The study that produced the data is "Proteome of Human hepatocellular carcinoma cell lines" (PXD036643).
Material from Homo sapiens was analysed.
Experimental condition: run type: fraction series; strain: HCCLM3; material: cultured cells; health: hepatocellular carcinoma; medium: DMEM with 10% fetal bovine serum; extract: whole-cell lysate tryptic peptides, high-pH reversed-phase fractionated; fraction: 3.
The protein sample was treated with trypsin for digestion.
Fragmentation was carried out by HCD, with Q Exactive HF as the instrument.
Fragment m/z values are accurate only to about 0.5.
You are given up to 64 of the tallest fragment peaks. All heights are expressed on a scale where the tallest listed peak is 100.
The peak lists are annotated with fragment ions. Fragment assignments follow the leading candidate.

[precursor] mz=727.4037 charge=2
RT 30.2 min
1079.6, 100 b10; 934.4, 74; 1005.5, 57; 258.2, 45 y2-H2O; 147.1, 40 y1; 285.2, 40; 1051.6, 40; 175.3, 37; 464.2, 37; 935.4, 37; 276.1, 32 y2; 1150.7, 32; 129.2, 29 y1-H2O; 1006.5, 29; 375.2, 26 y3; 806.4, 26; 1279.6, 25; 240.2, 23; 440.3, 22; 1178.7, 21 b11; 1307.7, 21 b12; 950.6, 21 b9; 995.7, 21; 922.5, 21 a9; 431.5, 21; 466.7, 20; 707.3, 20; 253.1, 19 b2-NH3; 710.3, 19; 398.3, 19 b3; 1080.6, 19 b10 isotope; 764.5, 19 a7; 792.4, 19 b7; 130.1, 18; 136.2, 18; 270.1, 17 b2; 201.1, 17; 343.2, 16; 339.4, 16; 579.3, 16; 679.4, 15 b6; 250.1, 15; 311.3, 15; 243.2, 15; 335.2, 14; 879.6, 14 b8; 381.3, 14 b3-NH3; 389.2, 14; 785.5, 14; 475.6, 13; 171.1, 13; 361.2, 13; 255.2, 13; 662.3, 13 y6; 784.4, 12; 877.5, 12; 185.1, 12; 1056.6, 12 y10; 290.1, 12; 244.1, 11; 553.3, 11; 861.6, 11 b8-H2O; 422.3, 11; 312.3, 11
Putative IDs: {"LRQPPSISAEVEK": 0.99}
Molecular formula: C63H108N18O21 | Explained intensity: 38% | Bond coverage: 9 of 12 | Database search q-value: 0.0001 | From protein: Dystonin (DST, Q03001) | Protein's organism: Homo sapiens | Observed mass: 1452.793 Da | Order not fixed by the main ion series: L1-R2, P4-S6